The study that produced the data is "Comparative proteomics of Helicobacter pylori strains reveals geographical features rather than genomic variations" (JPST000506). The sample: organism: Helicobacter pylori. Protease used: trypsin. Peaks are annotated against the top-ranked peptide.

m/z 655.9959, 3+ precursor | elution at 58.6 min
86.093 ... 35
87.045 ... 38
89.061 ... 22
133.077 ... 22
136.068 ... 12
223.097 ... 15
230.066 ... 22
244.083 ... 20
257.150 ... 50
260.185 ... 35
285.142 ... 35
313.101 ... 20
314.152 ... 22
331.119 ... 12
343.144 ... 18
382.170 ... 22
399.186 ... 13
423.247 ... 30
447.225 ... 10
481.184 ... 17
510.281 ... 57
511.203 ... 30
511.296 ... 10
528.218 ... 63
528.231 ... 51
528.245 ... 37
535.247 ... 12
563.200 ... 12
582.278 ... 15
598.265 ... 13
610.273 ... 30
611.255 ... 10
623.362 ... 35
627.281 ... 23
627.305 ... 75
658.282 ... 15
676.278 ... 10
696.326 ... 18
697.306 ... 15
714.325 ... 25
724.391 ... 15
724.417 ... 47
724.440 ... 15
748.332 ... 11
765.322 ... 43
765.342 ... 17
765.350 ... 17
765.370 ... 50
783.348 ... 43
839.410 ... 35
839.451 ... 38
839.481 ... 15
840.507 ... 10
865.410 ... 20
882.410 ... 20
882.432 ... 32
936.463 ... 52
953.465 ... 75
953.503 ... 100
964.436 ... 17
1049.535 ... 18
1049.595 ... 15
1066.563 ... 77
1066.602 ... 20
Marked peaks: y2 at 260.185, y3 at 423.247, y4 at 510.281, y5 at 623.362, y6 at 724.417, y7 at 839.451, y8 at 953.503, y9 at 1066.563, b2 at 285.142, b3 at 399.186, b4 at 528.245, b5 at 627.305, b6 at 714.325, y8-NH3 at 936.463, y9-NH3 at 1049.535, b3-NH3 at 382.170, b4-NH3 at 511.203, b5-NH3 at 610.273, b6-H2O at 696.326, b6-NH3 at 697.306, b7-H2O at 783.348, b8-H2O at 882.432, a2 at 257.150, int(NDT) at 331.119, imm(L/I) at 86.093
ID: (cam)-NLNEVSSVINDTISYLK
Confidence in the match: speculative, 35%